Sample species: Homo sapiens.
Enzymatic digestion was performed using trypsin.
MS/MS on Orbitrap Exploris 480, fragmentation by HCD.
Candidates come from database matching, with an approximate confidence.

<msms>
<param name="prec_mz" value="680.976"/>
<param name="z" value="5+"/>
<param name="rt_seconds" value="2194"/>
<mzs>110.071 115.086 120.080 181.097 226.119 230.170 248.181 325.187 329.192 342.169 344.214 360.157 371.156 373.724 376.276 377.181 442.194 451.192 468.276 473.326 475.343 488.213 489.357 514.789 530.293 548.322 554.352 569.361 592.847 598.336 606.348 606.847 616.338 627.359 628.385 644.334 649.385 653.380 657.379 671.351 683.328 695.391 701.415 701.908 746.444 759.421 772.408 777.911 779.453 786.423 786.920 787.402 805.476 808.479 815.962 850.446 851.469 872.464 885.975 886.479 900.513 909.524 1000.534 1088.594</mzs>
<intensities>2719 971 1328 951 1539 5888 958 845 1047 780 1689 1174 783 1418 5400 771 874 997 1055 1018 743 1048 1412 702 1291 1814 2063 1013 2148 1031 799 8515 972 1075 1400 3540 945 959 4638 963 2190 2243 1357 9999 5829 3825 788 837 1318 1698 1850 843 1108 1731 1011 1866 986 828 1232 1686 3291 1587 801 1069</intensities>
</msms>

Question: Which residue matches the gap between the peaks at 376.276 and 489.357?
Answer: The gap is 113.081, which matches leucine or isoleucine (L/I), residue mass 113.084.

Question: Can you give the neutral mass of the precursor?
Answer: Result 3399.844 Da; calc: (m/z − 1.00728) × 5.

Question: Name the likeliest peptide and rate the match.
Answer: [+229.1629]-NWNPNK[+229.1629]PFDQALDPSK[+229.1629]DPC[+57.0215]LK[+229.1629]
Confidence: 99%
Lower-ranked matches: n/a

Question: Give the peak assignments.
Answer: 120.080 imm(F) | 230.170 cleaved tag | 344.214 b1 | 360.157 internal PFD | 373.724 y4++ | 376.276 y1 | 468.276 y8+++ | 488.213 internal PFDQ | 489.357 y2 | 530.293 b2 | 569.361 internal PNK[+229.1629] | 598.336 b6-NH3++ | 606.847 b6++ | 616.338 a3 | 644.334 b3 | 649.385 y3 | 653.380 y7++ | 657.379 internal DPSK[+229.1629] | 701.908 y8++ | 746.444 y4 | 759.421 y9++ | 777.911 b9-NH3++ | 786.423 b9++ | 786.920 b9++ 13C | 815.962 y10++ | 850.446 b10++ | 851.469 y11++ | 885.975 b11++ | 886.479 b11++ 13C

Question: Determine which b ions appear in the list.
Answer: b1, b2, b3, b6, b9, b10 and b11.